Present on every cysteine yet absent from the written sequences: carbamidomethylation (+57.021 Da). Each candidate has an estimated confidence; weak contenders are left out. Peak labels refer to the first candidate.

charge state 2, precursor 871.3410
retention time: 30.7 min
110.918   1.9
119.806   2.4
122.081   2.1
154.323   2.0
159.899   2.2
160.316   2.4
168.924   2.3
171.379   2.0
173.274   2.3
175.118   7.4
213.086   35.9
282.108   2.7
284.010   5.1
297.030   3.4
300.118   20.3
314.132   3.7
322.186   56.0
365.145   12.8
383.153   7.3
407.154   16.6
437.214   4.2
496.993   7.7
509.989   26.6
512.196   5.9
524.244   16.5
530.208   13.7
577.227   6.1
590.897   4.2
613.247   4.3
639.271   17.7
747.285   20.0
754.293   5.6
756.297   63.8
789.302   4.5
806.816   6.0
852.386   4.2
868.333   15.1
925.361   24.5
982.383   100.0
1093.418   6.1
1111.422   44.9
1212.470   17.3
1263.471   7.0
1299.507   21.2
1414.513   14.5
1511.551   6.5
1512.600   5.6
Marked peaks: y1 +R 175.118 | y2 +F 322.186 | y3 +D 437.214 | y4 +S 524.244 | y5 +D 639.271 | y6 +D 754.293 | y7 +N 868.333 | y8 +G 925.361 | y9 +G 982.383 | y10 +E 1111.422 | y11 +T 1212.470 | y12 +S 1299.507 | y13 +D 1414.513 | y14^2 +P 756.297 | y15^2 +T 806.816 | b5 530.208 | y10-H2O 1093.418 | y14-H2O^2 747.285 | b2-H2O 213.086 | b5-H2O 512.196 | b6-H2O 613.247 | internal PDS-H2O 282.108 | internal PDS 300.118 | internal TPD 314.132
Top hit: (ac)-STPDSTEGGNDDSDFR, probability 99%
Mods: acetylation on the N-terminus; Chemical formula: C68H100N20O34; Calculated monoisotopic mass: 1740.6711 Da; Precursor neutral mass: 1740.667 Da; Residues the ladder does not order: none

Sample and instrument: The sample is from Homo sapiens. The data were collected using HCD fragmentation.